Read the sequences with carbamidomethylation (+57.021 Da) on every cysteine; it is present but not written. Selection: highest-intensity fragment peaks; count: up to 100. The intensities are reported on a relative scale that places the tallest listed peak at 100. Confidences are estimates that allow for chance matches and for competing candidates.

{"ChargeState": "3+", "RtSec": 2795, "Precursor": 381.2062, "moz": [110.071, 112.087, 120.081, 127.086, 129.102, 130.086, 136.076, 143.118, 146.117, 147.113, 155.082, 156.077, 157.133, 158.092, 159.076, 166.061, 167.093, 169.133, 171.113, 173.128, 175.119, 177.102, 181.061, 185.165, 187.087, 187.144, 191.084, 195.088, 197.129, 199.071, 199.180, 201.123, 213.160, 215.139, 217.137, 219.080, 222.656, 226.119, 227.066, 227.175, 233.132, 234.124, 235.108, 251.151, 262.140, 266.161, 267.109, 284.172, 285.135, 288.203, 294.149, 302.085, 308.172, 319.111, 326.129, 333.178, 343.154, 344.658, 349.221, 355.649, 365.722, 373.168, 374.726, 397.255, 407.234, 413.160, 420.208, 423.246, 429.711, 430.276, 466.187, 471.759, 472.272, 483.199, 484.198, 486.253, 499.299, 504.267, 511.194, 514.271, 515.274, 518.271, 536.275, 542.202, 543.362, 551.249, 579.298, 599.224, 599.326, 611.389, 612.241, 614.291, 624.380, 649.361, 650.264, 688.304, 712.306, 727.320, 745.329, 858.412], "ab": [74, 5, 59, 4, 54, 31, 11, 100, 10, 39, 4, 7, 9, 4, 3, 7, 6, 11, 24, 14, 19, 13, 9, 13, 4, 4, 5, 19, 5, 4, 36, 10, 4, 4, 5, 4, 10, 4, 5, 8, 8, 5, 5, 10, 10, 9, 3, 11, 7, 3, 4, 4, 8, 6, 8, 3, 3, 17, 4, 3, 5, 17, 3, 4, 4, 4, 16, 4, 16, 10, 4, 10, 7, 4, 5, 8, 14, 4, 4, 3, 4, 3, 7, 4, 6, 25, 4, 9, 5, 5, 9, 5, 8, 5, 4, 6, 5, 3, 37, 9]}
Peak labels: y1 +K at 147.113 | y2 +D at 262.140 | y3 +A at 333.178 | y3++ at 167.093 | y4 +S at 420.208 | y5 +M at 551.249 | y6 +H at 688.304 | y6++ at 344.658 | y7 +G at 745.329 | y7++ at 373.168 | y8 +L at 858.412 | y8++ at 429.711 | y9++ +L at 486.253 | b2 +AV at 171.113 | y1-H2O at 129.102 | y1-NH3 at 130.086 | y7-H2O at 727.320 | a2 at 143.118 | internal SA at 159.076 | internal VL-CO at 185.165 | internal MS-CO at 191.084 | internal GH at 195.088 | internal LL-CO at 199.180 | internal VL at 213.160 | internal MS at 219.080 | internal LL at 227.175 | internal LGH at 308.172 | internal GHM at 326.129 | internal GHMS at 413.160 | immonium H at 110.071
Top hit: AVLLGHMSADK
Probability correct: 0.99
Elemental formula: C49H84N14O15S; Calculated mass: 1140.5961 Da; Error: +0.6 ppm; Matched intensity: 55%; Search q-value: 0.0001; From protein: 3-dehydroquinate synthase (aroB, A0A857DHU2); Location: 311-321

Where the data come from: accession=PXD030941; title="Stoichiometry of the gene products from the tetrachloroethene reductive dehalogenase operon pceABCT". Biological source: Dehalobacter restrictus. Peptides were produced with trypsin as the protease. The instrument was Orbitrap Exploris 480, and the fragmentation method was HCD.